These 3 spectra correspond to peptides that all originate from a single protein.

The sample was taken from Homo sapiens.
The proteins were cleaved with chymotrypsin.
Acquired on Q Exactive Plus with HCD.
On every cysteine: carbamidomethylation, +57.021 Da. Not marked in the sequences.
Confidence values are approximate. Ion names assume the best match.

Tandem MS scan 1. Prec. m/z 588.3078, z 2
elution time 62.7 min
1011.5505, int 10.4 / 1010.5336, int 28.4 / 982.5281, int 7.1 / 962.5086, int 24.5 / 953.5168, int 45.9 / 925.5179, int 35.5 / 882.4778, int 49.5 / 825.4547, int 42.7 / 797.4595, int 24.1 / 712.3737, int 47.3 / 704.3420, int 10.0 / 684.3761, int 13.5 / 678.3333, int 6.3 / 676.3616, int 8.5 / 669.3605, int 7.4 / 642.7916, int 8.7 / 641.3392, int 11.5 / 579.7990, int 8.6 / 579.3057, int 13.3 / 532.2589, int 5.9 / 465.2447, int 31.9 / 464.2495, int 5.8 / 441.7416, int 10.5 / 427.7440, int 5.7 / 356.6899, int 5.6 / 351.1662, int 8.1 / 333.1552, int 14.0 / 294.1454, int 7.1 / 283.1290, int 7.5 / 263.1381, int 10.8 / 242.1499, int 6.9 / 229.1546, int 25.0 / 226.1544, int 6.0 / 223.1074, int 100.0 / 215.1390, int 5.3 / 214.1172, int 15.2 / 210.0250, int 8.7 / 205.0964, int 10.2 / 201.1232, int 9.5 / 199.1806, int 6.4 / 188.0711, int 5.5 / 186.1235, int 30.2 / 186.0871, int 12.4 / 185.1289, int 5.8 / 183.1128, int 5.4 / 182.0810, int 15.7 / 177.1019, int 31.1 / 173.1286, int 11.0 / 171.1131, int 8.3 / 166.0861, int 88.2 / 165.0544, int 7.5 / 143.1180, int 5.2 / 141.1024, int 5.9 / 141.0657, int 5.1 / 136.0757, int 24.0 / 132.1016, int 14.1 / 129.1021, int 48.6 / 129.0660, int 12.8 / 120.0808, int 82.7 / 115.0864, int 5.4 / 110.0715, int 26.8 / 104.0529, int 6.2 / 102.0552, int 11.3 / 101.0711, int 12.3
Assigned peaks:
  166.0861 y1 +F
  223.1074 y2 +G
  294.1454 y3 +A
  351.1662 y4 +G
  464.2495 y5 +L
  962.5086 y10
  214.1172 b2 +NV
  641.3392 b6
  712.3737 b7 +A
  356.6899 b7²⁺
  825.4547 b8 +L
  882.4778 b9 +G
  441.7416 b9²⁺
  953.5168 b10 +A
  1010.5336 b11 +G
  205.0964 y2-H2O
  333.1552 y4-H2O
  186.1235 a2
  684.3761 a7
  797.4595 a8
  925.5179 a10
  579.3057 parent-H2O²⁺
  579.7990 parent-NH3²⁺
  101.0711 internal GA-CO
  129.0660 internal GA
  143.1180 internal VA-CO
  171.1131 internal VA
  185.1289 internal AL
  186.0871 internal GAG
  242.1499 internal ALG
  102.0552 imm E
  120.0808 imm F
Top candidate: NVAREAALGAGF
Est. probability: 0.90

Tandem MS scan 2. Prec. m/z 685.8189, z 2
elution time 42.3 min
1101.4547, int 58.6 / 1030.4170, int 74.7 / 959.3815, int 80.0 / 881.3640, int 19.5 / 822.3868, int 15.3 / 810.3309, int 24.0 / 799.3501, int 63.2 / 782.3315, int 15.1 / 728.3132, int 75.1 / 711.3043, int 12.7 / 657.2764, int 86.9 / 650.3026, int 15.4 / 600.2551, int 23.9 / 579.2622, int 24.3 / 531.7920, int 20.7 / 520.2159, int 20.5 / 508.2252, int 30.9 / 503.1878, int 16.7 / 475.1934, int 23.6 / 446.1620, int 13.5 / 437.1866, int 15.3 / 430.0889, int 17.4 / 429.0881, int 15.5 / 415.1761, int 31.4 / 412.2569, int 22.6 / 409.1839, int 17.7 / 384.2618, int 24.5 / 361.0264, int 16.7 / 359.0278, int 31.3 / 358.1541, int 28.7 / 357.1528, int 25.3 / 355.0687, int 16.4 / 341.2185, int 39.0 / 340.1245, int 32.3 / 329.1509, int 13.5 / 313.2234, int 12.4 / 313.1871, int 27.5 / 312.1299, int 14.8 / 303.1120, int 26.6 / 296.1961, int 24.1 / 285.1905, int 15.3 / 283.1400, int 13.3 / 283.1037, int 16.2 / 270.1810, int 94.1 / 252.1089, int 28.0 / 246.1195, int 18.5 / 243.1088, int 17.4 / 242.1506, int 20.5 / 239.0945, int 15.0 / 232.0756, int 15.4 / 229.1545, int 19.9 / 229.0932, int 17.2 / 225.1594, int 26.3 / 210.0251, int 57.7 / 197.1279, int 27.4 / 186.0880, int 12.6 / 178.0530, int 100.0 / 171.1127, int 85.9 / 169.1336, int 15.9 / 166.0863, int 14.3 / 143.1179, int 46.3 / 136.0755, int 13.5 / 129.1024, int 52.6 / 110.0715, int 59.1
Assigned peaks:
  358.1541 y3 +HAM
  415.1761 y4 +G
  600.2551 y6 +GQ
  657.2764 y7 +G
  728.3132 y8 +A
  799.3501 y9 +A
  959.3815 y10 +C
  1030.4170 y11 +A
  1101.4547 y12 +A
  171.1127 b2 +GL
  270.1810 b3 +V
  341.2185 b4 +A
  412.2569 b5 +A
  782.3315 y9-NH3
  143.1179 a2
  313.2234 a4
  384.2618 a5
  186.0880 internal GQ
  232.0756 internal AC
  242.1506 internal VAA
  243.1088 internal GGQ
  303.1120 internal AAC
  110.0715 imm H
Top candidate: GLVAACAAGGQGHAM
Est. probability: 0.99

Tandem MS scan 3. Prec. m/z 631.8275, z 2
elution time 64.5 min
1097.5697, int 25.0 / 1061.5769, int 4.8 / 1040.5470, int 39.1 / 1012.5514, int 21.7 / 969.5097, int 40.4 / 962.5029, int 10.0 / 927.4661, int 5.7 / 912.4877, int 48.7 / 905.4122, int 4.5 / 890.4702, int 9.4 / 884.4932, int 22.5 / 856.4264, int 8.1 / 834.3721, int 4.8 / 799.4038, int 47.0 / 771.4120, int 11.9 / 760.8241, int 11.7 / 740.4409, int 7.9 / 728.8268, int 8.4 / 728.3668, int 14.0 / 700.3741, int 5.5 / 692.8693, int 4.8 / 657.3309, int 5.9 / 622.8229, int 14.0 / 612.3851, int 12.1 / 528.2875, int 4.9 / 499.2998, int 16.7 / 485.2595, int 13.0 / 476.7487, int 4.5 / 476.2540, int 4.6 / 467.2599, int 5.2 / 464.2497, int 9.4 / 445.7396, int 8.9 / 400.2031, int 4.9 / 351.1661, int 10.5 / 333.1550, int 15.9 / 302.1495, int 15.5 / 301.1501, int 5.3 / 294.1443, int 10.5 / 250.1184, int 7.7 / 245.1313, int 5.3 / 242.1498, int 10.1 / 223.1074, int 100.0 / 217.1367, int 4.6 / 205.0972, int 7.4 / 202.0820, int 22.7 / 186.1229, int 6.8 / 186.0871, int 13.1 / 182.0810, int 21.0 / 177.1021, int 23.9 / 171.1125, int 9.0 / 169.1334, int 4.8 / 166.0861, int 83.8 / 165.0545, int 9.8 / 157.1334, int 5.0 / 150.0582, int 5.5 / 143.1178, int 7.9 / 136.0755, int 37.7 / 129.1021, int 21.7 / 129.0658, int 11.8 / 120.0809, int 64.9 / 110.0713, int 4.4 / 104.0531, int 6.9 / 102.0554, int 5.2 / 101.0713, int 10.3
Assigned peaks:
  166.0861 y1 +F
  223.1074 y2 +G
  294.1443 y3 +A
  351.1661 y4 +G
  464.2497 y5 +L
  962.5029 y10
  1061.5769 y11 +V
  202.0820 b2 +SN
  301.1501 b3 +V
  528.2875 b5 +AR
  657.3309 b6 +E
  728.3668 b7 +A
  799.4038 b8 +A
  400.2031 b8²⁺
  912.4877 b9 +L
  969.5097 b10 +G
  485.2595 b10²⁺
  1040.5470 b11 +A
  1097.5697 b12 +G
  205.0972 y2-H2O
  333.1550 y4-H2O
  476.2540 b10-H2O²⁺
  476.7487 b10-NH3²⁺
  700.3741 a7
  771.4120 a8
  884.4932 a9
  1012.5514 a11
  622.8229 parent-H2O²⁺
  101.0713 internal GA-CO
  129.0658 internal GA
  143.1178 internal VA-CO
  171.1125 internal VA
  186.0871 internal GAG
  242.1498 internal ALG
  102.0554 imm E
  120.0809 imm F
Top candidate: SNVAREAALGAGF
Est. probability: 0.99

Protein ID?
Trifunctional enzyme subunit beta, mitochondrial (HADHB, P55084).

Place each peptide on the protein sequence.
SNVAREAALGAGF (113-125), NVAREAALGAGF (114-125), GLVAACAAGGQGHAM (453-467).

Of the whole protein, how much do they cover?
The covered part amounts to 28 of 474 residues (6%).